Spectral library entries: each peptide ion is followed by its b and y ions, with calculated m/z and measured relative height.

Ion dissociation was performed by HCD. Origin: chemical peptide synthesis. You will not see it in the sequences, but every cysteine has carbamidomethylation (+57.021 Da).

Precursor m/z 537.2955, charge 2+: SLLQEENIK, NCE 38
```
	147.113, 100 = y1
	201.123, 85 = b2
	374.240, 12 = y3
	503.282, 24 = y4
	632.325, 34 = y5
	760.384, 31 = y6
	873.468, 35 = y7
```

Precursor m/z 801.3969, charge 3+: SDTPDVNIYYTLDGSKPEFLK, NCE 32
```
	147.113, 22 = y1
	203.066, 100 = b2
	260.197, 14 = y2
	304.114, 42 = b3
	407.265, 12 = y3
	424.747, 2 = y7²⁺
	453.258, 22 = y8²⁺
	510.772, 9 = y9²⁺
	567.314, 11 = y10²⁺
	615.262, 4 = b6
	617.838, 19 = y11²⁺
	633.361, 70 = y5
	699.369, 27 = y12²⁺
	761.456, 11 = y6
	780.901, 50 = y13²⁺
	837.443, 25 = y14²⁺
	894.464, 40 = y15²⁺
	905.509, 51 = y8
	943.999, 32 = y16²⁺
	1001.512, 26 = y17²⁺
	1020.536, 49 = y9
	1050.038, 59 = y18²⁺
	1100.562, 7 = y19²⁺
	1133.620, 27 = y10
	1234.668, 39 = y11
	1397.731, 36 = y12
	1560.794, 34 = y13
	1673.879, 3 = y14
	1787.921, 3 = y15
```

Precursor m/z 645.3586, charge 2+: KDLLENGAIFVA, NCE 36
```
	189.123, 38 = y2
	244.129, 6 = b2
	336.192, 2 = y3
	357.213, 9 = b3
	385.706, 9 = b7²⁺
	421.224, 3 = b8²⁺
	470.297, 9 = b4
	599.340, 13 = b5
	713.383, 7 = b6
	770.404, 20 = b7
	841.441, 100 = b8
	954.525, 94 = b9
	1101.594, 26 = b10
```

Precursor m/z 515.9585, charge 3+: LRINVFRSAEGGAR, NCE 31
```
	175.119, 100 = y1
	249.163, 10 = b4²⁺
	270.192, 10 = b2
	360.199, 42 = y4
	402.210, 5 = y8²⁺
	450.282, 34 = b7²⁺
	475.744, 9 = y9²⁺
	489.242, 21 = y5
	525.278, 17 = y10²⁺
	560.279, 14 = y6
	582.299, 32 = y11²⁺
	593.838, 34 = b10²⁺
	596.388, 22 = b5
	622.349, 6 = b11²⁺
	638.841, 77 = y12²⁺
	647.311, 32 = y7
	650.860, 23 = b12²⁺
	686.378, 41 = b13²⁺
	743.456, 6 = b6
	803.412, 4 = y8
```

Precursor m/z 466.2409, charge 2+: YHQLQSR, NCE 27
```
	175.119, 14 = y1
	301.130, 75 = b2
	384.709, 70 = y6²⁺
	390.210, 5 = y3
	429.188, 17 = b3
	503.294, 23 = y4
	631.352, 100 = y5
```

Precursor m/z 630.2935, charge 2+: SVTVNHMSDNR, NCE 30
```
	175.119, 7 = y1
	187.108, 34 = b2
	288.155, 45 = b3
	289.162, 100 = y2
	380.164, 16 = y6²⁺
	437.185, 27 = y7²⁺
	486.719, 17 = y8²⁺
	491.221, 31 = y4
	537.243, 88 = y9²⁺
	622.261, 68 = y5
	638.326, 16 = b6
	759.320, 51 = y6
	873.363, 87 = y7
	971.425, 35 = b9
	972.432, 40 = y8
	1073.479, 46 = y9
```

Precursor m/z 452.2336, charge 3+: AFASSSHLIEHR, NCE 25
```
	175.119, 2 = y1
	219.113, 16 = b2
	290.150, 2 = b3
	312.178, 4 = y2
	334.198, 1 = y5²⁺
	402.727, 3 = y6²⁺
	441.220, 3 = y3
	446.243, 4 = y7²⁺
	489.759, 5 = y8²⁺
	533.275, 26 = y9²⁺
	554.305, 5 = y4
	568.794, 100 = y10²⁺
	642.328, 11 = y11²⁺
	667.389, 4 = y5
	804.448, 2 = y6
	978.512, 1 = y8
```

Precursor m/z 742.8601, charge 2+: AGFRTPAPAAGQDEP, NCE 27
```
	116.071, 42 = y1
	129.066, 1 = b2
	245.113, 4 = y2
	360.140, 4 = y3
	399.716, 3 = b8²⁺
	432.235, 9 = b4
	435.235, 11 = b9²⁺
	470.754, 17 = b10²⁺
	488.199, 2 = y4
	499.264, 10 = b11²⁺
	533.283, 17 = b5
	545.220, 4 = y5
	563.294, 12 = b12²⁺
	616.257, 3 = y6
	620.807, 31 = b13²⁺
	630.336, 2 = b6
	685.328, 48 = b14²⁺
	687.294, 1 = y7
	701.373, 100 = b7
	784.347, 29 = y8
	798.426, 5 = b8
	855.384, 1 = y9
	869.463, 44 = b9
	940.500, 55 = b10
	952.437, 4 = y10
	997.521, 18 = b11
	1053.485, 1 = y11
	1125.580, 21 = b12
	1209.586, 1 = y12
	1240.607, 17 = b13
	1369.650, 24 = b14
```

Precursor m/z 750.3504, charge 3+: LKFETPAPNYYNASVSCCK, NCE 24
```
	147.113, 5 = y1
	307.143, 10 = y2
	327.141, 3 = y5²⁺
	394.221, 8 = b7²⁺
	442.747, 4 = b8²⁺
	463.197, 7 = y8²⁺
	467.174, 16 = y3
	499.769, 16 = b9²⁺
	544.729, 5 = y9²⁺
	554.206, 62 = y4
	581.301, 33 = b10²⁺
	619.345, 3 = b5
	653.275, 34 = y5
	662.832, 9 = b11²⁺
	719.854, 8 = b12²⁺
	731.808, 8 = y12²⁺
	740.307, 100 = y6
	755.372, 23 = b13²⁺
	787.435, 7 = b7
	798.888, 5 = b14²⁺
	811.344, 58 = y7
	925.387, 79 = y8
	998.531, 36 = b9
	1088.450, 32 = y9
	1161.594, 28 = b10
	1251.513, 5 = y10
	1324.657, 8 = b11
	1365.556, 5 = y11
	1462.609, 4 = y12
```

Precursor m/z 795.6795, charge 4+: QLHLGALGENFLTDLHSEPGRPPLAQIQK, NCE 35
```
	147.113, 70 = y1
	242.150, 62 = b2
	275.171, 33 = y2
	294.179, 12 = y5²⁺
	379.209, 100 = b3
	388.255, 22 = y3
	492.293, 25 = b4
	517.275, 16 = b10²⁺
	602.862, 45 = y11²⁺
	620.352, 35 = b6
	667.369, 14 = y18³⁺
	667.383, 14 = y12²⁺
	710.899, 39 = y13²⁺
	716.392, 18 = y19³⁺
	779.428, 50 = y14²⁺
	816.427, 17 = y22³⁺
	835.970, 14 = y15²⁺
	893.484, 24 = y16²⁺
	919.500, 24 = b9
	931.487, 14 = b26³⁺
	944.008, 33 = y17²⁺
	1000.550, 27 = y18²⁺
	1033.542, 35 = b10
	1074.084, 24 = y19²⁺
	1204.716, 32 = y11
```